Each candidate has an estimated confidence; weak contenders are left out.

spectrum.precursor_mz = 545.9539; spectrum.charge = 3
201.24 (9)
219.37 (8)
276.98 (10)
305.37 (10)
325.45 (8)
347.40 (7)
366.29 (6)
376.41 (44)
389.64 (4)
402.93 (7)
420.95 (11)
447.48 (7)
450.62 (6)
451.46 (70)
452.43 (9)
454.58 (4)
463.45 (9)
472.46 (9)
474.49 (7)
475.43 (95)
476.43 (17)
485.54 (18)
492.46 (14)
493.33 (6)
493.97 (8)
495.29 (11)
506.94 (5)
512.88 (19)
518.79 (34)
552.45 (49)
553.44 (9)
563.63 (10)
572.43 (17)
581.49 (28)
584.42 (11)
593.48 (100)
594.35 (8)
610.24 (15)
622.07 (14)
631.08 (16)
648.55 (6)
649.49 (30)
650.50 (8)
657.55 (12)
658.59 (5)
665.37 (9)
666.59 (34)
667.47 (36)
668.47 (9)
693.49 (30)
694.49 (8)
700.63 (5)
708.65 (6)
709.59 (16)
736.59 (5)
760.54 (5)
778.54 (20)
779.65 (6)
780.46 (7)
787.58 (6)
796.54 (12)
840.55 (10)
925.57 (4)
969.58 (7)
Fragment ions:
- 593.48: b(7)++
- 475.43: b(2)
- 451.46: y(1)
- 552.45: y(2)
- 376.41: b(1)
- 667.47: y(3)
- 693.49: b(3)
- 649.49: y(3)-H2O
- 581.49: y(6)++
- 778.54: y(4)-H2O
- 485.54: b(5)++
- 572.43: y(6)-H2O++
- 476.43: b(2) iso1
- 631.08: y(7)++
- 622.07: y(7)-H2O++
- 796.54: y(4)
- 584.42: b(7)-H2O++
- 420.95: b(4)++
- 840.55: b(4)
- 276.98: y(2)++
- 553.44: y(2) iso1
- 452.43: y(1) iso1
- 472.46: y(5)++
- 668.47: y(3) iso1
- 463.45: y(5)-H2O++
- 694.49: b(3) iso1
- 969.58: b(5)
- 447.48: a(2)
- 779.65: y(4)-H2O iso1
- 925.57: y(5)-H2O
Leading candidate: [iTRAQ8plex]-AVW[Dioxidation]M[Oxidation]EDTK[iTRAQ8plex] [90%]
Modified residues: an iTRAQ 8-plex tag on the N-terminus, dioxidation on W3, oxidation on M4 and an iTRAQ 8-plex tag on K8; Monoisotopic mass: 1634.8435 Da; Bonds covered: 7 of 7; Neutral mass: 1634.840 Da; Order not fixed by the main ion series: none

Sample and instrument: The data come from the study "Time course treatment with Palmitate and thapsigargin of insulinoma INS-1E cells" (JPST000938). Organism: Rattus rattus. The sample: material: INS-1E insulinoma cells; strain: INS-1E. Proteins were cut into peptides with trypsin. MS/MS on LTQ Orbitrap Velos, fragmentation by CID. Fragment m/z values are accurate only to about 0.5.